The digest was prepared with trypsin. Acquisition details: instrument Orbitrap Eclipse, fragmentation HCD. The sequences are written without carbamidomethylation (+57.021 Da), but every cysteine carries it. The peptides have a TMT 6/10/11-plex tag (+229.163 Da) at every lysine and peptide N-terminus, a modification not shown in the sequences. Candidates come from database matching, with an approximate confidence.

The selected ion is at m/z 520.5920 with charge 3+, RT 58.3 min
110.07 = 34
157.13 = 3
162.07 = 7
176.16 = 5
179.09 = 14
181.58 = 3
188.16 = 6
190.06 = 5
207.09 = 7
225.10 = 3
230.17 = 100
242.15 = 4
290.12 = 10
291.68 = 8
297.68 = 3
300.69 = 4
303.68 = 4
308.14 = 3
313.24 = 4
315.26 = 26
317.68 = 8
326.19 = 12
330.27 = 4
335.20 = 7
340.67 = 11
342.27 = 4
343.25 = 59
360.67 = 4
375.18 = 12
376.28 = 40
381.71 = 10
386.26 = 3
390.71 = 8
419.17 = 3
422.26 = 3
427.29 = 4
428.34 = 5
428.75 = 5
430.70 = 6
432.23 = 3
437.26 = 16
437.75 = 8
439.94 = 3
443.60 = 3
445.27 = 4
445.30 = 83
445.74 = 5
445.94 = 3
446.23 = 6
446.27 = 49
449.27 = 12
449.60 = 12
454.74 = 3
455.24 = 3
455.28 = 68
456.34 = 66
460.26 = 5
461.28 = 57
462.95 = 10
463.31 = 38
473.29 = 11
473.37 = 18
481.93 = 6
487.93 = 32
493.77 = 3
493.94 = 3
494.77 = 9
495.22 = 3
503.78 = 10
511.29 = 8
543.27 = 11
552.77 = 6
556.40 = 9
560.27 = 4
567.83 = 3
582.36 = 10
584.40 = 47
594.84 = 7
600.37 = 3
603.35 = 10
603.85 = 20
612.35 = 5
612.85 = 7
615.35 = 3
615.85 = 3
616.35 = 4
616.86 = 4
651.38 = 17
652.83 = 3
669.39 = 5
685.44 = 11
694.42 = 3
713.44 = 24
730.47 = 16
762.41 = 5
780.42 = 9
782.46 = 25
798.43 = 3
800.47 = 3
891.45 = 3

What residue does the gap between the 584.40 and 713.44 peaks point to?
Here the gap is 129.04, a match for glutamate (E) with its residue mass of 129.04.

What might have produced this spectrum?
ILQES(ph)HS(ph)K
Assignment confidence: confident, 99%

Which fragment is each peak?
{"376.28": "y1", "543.27": "y2", "340.67": "y3 2+", "343.25": "b1", "456.34": "b2", "584.40": "b3", "713.44": "b4", "445.30": "y2-H3PO4", "582.36": "y3-H3PO4", "291.68": "y3-H3PO4 2+", "375.18": "y4-H3PO4 2+", "560.27": "y7-H3PO4 2+", "782.46": "b5-H3PO4", "460.26": "b6-H3PO4 2+", "315.26": "a1", "428.34": "a2", "556.40": "a3", "685.44": "a4", "487.93": "precursor-H3PO4 3+", "110.07": "immonium H", "230.17": "intact tag"}